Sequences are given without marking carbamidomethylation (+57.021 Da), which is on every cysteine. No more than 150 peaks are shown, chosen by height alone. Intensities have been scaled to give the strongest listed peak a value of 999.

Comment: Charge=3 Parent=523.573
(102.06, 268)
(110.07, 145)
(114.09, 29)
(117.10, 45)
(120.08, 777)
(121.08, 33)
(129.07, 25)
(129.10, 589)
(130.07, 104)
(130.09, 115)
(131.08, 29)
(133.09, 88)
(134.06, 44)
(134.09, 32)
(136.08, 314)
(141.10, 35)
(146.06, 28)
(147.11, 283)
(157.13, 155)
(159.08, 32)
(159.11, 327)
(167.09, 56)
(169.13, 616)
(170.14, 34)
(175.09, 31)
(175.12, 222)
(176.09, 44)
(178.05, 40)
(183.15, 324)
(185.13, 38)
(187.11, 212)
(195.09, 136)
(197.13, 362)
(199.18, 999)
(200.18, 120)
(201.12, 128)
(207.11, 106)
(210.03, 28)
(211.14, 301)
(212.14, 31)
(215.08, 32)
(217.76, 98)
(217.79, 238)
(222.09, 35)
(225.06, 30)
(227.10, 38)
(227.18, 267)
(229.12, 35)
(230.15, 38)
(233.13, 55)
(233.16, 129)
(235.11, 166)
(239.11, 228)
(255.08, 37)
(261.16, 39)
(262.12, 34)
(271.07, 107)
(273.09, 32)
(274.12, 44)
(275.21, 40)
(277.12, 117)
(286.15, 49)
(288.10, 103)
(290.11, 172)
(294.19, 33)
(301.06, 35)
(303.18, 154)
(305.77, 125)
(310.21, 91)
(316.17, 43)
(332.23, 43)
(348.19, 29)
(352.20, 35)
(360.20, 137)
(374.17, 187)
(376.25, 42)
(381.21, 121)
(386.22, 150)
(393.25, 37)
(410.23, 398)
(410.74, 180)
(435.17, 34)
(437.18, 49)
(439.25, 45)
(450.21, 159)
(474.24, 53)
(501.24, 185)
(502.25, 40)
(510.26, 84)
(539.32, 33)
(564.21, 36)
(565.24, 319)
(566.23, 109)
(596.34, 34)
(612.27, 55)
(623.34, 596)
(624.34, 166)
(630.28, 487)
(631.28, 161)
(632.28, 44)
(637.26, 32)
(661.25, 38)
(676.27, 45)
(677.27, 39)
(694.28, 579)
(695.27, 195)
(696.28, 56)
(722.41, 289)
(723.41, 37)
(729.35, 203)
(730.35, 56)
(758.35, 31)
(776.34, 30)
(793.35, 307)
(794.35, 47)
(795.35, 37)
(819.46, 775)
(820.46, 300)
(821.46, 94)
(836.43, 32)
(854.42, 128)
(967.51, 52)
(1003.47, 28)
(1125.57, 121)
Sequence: SW[Oxidation]FEPLVEDM[Oxidation]QR
Confidence: favoured, 75%
Interpreted peaks: 120.08 (imm(F)), 694.28 (y5+), 630.28 (y5-CH4SO+), 565.24 (y4+), 793.35 (y6+), 102.06 (imm(E)), 175.12 (y1+), 729.35 (y6-CH4SO+), 501.24 (y4-CH4SO+), 290.11 (b2+), 631.28 (y5-CH4SO+ isotope), 450.21 (y3+), 303.18 (y2+), 386.22 (y3-CH4SO+), 730.35 (y6-CH4SO+ isotope), 286.15 (y2-NH3+), 437.18 (b3+), 794.35 (y6+ isotope), 676.27 (y5-H2O+), 632.28 (y5-CH4SO+ 2nd isotope), 274.12 (y4-H2O++), 502.25 (y4-CH4SO+ isotope), 795.35 (y6+ 2nd isotope), 262.12 (a2+), 121.08 (imm(F) isotope), 758.35 (b6-H2O+)

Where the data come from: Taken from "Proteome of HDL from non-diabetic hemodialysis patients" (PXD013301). The sample is from Homo sapiens. The protease used was trypsin. Recorded on Q Exactive.